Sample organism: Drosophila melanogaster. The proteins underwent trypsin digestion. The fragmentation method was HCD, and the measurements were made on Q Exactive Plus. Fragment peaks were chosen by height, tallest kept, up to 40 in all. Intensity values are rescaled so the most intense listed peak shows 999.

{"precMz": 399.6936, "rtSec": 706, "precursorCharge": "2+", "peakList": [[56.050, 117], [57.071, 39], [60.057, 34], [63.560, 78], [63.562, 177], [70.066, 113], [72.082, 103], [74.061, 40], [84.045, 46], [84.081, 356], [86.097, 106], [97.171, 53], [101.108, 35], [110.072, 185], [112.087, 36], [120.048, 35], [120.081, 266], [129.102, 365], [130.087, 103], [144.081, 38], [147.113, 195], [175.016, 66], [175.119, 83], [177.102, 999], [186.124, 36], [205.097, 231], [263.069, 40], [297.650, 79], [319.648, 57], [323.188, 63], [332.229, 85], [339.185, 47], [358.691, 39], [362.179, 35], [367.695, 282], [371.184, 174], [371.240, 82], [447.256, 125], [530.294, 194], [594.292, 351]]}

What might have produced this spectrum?
GFM(ox)DGKK (prob. 0.99)

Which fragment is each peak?
- Imm-K-17, 84.08
- Imm-K, 101.11
- Imm-F, 120.08
- y1-18, 129.10
- y1-17, 130.09
- y1, 147.11
- a2, 177.10
- internal-GK, 186.12
- b2, 205.10
- internal-M(ox)D, 263.07
- y5^2+, 297.65
- y3, 332.23
- y6-64^2+, 339.19
- y6-18^2+, 362.18
- parent-64^2+, 367.70
- y6^2+, 371.18
- y4, 447.26
- y5-64, 530.29
- y5, 594.29